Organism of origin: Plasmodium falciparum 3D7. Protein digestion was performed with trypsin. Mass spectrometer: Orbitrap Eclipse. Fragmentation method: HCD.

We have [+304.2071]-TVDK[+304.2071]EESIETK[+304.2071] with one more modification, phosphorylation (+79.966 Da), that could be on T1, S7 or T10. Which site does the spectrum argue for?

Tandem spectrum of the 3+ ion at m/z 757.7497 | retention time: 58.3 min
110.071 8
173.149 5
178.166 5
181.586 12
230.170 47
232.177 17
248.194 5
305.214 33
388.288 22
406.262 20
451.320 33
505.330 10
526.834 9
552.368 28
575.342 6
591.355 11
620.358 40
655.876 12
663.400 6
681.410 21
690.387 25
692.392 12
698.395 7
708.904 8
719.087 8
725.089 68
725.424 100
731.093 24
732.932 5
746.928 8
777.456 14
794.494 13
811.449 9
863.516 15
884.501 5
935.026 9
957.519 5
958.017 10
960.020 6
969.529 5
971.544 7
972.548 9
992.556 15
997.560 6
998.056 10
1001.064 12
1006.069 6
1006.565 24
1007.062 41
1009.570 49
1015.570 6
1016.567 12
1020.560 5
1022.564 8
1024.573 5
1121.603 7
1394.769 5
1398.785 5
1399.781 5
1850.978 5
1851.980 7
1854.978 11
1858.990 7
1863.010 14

On the basis of y2+ at 552.368, y3+ at 681.410 and y4+ at 794.494, the site that fits is S7, not T10. On the basis of b1+ at 406.262, b3+ at 620.358 and b6++ at 655.876, the site that fits is S7, not T1. The modified site is S7, giving [+304.2071]-TVDK[+304.2071]EES[+79.9663]IETK[+304.2071].

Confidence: near certain, 99%
Peak annotations:
451.320,y1+
552.368,y2+
681.410,y3+
794.494,y4+
406.262,b1+
505.330,b2+
620.358,b3+
526.834,b4++
591.355,b5++
655.876,b6++
663.400,y3-H2O+
863.516,y5-H3PO4+
992.556,y6-H3PO4+
1121.603,y7-H3PO4+
884.501,y10-H3PO4++
690.387,b7-H3PO4++
746.928,b8-H3PO4++
811.449,b9-H3PO4++
725.089,precursor-H3PO4+++
305.214,intact tag
725.424,precursor-H3PO4+++ iso1